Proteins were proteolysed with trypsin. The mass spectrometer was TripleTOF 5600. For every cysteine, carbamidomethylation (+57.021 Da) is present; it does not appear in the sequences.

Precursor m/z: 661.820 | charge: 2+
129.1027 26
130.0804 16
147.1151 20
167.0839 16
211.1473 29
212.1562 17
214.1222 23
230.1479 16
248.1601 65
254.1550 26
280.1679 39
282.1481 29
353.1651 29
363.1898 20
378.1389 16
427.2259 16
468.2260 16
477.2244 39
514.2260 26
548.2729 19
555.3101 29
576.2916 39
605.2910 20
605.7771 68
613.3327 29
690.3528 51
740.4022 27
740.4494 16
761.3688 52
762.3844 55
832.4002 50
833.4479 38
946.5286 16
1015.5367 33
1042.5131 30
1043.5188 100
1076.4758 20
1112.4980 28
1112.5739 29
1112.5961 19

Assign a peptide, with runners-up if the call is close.
IPS[Phospho]IAANVNDTK (firm, 99%)

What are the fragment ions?
129.1027,y1-18
147.1151,y1
211.1473,b2
230.1479,y2-18
248.1601,y2
280.1679,b3-98
363.1898,y3
378.1389,b3
477.2244,y4
576.2916,y5
605.2910,y11^2
690.3528,y6
761.3688,y7
832.4002,y8
1112.4980,y10

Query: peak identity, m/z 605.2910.
Assignment for m/z 605.2910: y11^2, i.e. the last 11 residues (PSIAANVNDTK), charge 2+.